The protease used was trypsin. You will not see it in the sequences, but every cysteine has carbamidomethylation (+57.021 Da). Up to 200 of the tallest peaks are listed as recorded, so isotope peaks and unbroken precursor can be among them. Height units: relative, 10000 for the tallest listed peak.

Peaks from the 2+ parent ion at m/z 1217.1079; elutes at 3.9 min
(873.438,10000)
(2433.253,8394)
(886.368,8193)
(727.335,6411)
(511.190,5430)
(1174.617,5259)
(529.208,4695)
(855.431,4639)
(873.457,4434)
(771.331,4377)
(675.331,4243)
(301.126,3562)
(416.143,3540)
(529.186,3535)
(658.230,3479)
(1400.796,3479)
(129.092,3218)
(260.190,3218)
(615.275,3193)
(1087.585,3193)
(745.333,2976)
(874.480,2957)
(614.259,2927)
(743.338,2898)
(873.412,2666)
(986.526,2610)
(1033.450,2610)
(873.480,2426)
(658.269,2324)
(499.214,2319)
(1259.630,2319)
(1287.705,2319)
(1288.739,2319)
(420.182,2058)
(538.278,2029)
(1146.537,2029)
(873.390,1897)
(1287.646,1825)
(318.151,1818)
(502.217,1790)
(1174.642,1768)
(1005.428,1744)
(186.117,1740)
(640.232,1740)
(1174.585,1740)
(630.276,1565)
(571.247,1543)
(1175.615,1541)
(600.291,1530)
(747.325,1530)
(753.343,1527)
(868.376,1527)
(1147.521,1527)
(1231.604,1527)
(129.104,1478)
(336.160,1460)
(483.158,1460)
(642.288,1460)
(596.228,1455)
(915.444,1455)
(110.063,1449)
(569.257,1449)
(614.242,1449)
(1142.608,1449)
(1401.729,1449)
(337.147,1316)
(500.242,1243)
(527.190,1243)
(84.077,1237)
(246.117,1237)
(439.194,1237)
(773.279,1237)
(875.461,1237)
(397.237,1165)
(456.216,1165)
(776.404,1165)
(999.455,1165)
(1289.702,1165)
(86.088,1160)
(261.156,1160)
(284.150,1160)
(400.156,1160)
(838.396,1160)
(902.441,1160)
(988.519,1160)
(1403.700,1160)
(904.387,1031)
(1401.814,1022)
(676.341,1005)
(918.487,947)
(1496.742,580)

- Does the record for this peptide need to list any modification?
  Yes - cyclisation to pyroglutamate on the N-terminus.

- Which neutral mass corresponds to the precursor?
  Evaluating 2 × (m/z − 1.00728) gives 2432.201 Da.

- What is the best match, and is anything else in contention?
  (pyro)-QCKEELDFIISTIPTHYDLK [secure, 99%]

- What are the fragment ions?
  129.10 [y1-H2O] | 511.19 [b4-H2O] | 529.21 [b4] | 538.28 [y4] | 614.26 [internal-PTHYD] | 640.23 [b5-H2O] | 743.34 [a6] | 771.33 [b6] | 776.40 [y6] | 855.43 [y7-H2O] | 873.44 [y7] | 886.37 [b7] | 986.53 [y8] | 1033.45 [b8] | 1087.59 [y9] | 1146.54 [b9] | 1174.62 [y10] | 1175.62 [y10 13C] | 1287.71 [y11] | 1400.80 [y12]

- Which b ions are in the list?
  b4, b6, b7, b8 and b9.

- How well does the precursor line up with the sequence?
  Compared with the calculated m/z (1217.1040), the error amounts to +3.2 ppm.